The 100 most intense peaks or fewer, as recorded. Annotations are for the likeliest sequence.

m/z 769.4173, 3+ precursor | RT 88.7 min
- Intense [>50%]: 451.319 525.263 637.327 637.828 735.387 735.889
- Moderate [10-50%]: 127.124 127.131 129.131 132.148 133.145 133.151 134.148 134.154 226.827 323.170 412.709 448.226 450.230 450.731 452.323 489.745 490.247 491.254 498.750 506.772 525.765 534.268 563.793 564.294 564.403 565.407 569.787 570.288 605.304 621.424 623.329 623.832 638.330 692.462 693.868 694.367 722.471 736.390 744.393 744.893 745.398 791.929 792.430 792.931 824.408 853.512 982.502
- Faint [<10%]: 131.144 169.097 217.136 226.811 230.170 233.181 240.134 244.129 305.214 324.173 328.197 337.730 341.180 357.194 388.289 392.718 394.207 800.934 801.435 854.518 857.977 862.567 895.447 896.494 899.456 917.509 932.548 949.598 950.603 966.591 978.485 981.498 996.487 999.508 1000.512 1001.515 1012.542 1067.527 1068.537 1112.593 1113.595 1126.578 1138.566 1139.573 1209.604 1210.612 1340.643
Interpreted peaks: 451.319 = y1 +K(tmtpro) | 564.403 = y2 +I | 621.424 = y3 +G | 722.471 = y4 +T | 853.512 = y5 +M | 966.591 = y6 +L | 824.408 = b4 | 895.447 = b5 +A | 996.487 = b6 +T | 1067.527 = b7 +A | 1138.566 = b8 +A | 1209.604 = b9 +A | 1340.643 = b10 +M | 978.485 = b6-H2O | 244.129 = internal-ATA | 305.214 = cleaved tag | 127.124 = reporter | 127.131 = reporter | 129.131 = reporter | 131.144 = reporter | 132.148 = reporter | 133.145 = reporter | 133.151 = reporter | 134.148 = reporter | 134.154 = reporter | 452.323 = y1 isotope | 565.407 = y2 isotope | 854.518 = y5 isotope | 1068.537 = b7 isotope | 1139.573 = b8 isotope | 1210.612 = b9 isotope
Sequence: (tmtpro)-FEDQATAAAMLMTGIK(tmtpro) (prob. 0.99)
PTMs: a TMTpro tag on the N-terminus and a TMTpro tag on K16; Molecular formula: C89[13C]14H170N20[15N]4O30S2; Theoretical neutral mass: 2305.2307 Da; Mass error: -0.3 ppm; Explained intensity: 27%; Backbone bonds with an ion: 12 of 15; From protein: ATP synthase subunit beta (atpD, Q6MGM7); Position in protein: 122-137; Precursor neutral mass: 2305.230 Da; Order not fixed by the main ion series: F1-Q4
Probably co-isolated: (tmtpro)-AAAHEDINFITILPAATASGLQLK(tmtpro) (4+), giving 692.462 = y3 | 862.567 = y5 | 899.456 = b6 | 949.598 = y6 | 1012.542 = b7 | 1126.578 = b8

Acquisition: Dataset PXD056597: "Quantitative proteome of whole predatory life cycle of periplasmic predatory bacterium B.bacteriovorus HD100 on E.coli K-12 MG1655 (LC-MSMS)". Organism: Bdellovibrio bacteriovorus HD100. The sample: strain: HD100 and K-12 MG1655; material: cell pellet; genotype: wild type; medium: Ca/HEPES buffer. Cleaved with trypsin. Instrument for these spectra: Orbitrap Fusion Lumos.